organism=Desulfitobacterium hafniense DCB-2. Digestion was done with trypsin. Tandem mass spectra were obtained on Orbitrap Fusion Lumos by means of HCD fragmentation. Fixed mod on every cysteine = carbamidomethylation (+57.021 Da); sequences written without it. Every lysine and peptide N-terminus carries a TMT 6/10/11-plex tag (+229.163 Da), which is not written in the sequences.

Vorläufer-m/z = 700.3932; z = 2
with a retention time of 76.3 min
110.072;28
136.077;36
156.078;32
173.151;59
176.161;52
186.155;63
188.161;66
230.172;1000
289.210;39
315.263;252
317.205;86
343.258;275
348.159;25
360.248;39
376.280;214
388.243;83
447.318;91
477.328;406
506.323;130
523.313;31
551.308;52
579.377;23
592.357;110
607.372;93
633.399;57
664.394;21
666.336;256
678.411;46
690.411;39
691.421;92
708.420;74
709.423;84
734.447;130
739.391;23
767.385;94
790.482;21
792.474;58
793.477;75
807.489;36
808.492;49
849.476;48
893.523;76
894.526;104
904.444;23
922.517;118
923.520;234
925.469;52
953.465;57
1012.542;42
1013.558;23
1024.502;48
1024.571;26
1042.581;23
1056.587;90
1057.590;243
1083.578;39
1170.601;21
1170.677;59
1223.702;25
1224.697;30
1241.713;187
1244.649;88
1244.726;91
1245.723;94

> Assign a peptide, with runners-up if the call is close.
1. SAYDTWAK: confident

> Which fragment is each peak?
230.172: cleaved tag, 666.336: b4, 376.280: y1, 734.447: y4, 767.385: b5, 447.318: y2, 317.205: b1, 388.243: b2, 633.399: y3, 953.465: b6, 925.469: a6, 551.308: b3, 849.476: y5, 1024.502: b7, 1012.542: y6, 289.210: a1, 360.248: a2, 1083.578: y7, 136.077: imm. Y, 523.313: a3, 739.391: a5
Further peaks fit a co-eluting peptide: IYTTVDTK/2 at m/z 699.92, with 477.328: y2, 506.323: b2, 592.357: y3, 607.372: b3, 691.421: y4, 708.420: b4, 792.474: y5, 807.489: b5, 893.523: y6, 922.517: b6, 1056.587: y7